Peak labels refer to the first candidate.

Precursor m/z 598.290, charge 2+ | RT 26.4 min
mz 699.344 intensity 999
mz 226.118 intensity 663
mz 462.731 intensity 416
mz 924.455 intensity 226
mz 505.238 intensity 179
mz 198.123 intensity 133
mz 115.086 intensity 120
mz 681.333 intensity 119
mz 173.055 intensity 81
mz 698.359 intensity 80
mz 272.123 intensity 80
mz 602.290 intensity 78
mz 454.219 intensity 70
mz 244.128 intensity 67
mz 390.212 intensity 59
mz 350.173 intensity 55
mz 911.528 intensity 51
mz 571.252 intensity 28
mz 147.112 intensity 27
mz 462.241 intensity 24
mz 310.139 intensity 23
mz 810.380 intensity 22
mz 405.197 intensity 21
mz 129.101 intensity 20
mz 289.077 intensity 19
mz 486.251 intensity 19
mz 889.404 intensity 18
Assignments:
- 147.112: y1
- 390.212: y3
- 505.238: y4
- 602.290: y5
- 699.344: y6
- 350.173: y6^2
- 924.455: y8
- 462.731: y8^2
- 173.055: b2
- 272.123: b3
- 129.101: y1-H2O
- 810.380: y7-NH3
- 454.219: y8-NH3^2
- 244.128: a3
- 198.123: internal PQ-CO
- 226.118: internal PQ
- 310.139: internal PPN[+0.9840]
Call: DGVPQPPN[+0.9840]GWK (very high, 98%)
Calculated mass: 1194.5669 Da
Share of listed intensity explained: 87%
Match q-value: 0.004
Source protein: alpha-glucosidase (NEZAVI_LOCUS11507, A0A9P0MRX4)
Species: Nezara viridula
Residues the ladder does not order: D1-G2, P4-Q5, G9-W10

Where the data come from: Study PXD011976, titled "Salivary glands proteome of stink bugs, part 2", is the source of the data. Organism: Nezara viridula. Recorded for this sample: material: salivary glands; sex and stage: mature female; extract: soluble protein extract, trypsin digest. The proteins were cleaved with trypsin. For these measurements the instrument was Q Exactive Plus.